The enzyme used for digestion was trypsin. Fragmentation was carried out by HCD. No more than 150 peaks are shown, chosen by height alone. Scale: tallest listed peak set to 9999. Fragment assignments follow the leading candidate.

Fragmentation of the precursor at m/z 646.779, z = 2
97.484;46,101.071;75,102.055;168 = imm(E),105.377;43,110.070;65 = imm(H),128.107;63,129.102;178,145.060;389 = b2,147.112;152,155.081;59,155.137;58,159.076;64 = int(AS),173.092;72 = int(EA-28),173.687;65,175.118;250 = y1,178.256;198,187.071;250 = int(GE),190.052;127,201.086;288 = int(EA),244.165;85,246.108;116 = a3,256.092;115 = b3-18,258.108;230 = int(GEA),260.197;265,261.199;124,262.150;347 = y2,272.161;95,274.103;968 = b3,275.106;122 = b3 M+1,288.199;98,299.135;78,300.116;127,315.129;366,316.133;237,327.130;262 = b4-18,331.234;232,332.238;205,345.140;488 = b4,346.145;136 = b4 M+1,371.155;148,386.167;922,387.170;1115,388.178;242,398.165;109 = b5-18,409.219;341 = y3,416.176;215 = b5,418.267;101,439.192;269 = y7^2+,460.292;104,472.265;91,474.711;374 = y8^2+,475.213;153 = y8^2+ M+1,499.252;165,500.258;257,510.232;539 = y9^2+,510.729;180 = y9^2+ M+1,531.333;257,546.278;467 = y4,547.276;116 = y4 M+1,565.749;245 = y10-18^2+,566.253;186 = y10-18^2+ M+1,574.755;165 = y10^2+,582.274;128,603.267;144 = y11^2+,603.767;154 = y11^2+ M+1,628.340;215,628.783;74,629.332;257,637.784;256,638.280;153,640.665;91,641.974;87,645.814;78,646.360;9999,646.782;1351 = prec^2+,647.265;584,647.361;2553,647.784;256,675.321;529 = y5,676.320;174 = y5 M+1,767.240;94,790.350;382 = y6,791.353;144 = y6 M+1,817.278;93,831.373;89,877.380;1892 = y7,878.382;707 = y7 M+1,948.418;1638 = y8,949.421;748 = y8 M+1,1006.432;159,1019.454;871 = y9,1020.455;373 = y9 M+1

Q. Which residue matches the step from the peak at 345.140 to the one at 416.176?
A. It works out to 71.036, which fits alanine (A) (residue mass 71.037).

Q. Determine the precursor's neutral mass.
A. M = (m/z − 1.00728) × 2 = 1291.543 Da.

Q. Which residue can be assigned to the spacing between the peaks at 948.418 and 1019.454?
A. The gap is 71.036, which matches alanine (A), residue mass 71.037.

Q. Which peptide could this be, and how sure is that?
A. SGEAASDEHFSR
Estimated probability: 0.99

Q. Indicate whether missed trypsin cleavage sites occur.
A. It has none.

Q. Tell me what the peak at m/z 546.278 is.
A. m/z 546.278 is identified as y4, representing the last 4 residues (HFSR), charge 1+.

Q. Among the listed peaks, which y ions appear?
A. y1, y2, y3, y4, y5, y6, y7, y8, y9, y10 and y11.

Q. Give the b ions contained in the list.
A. b2, b3, b4 and b5.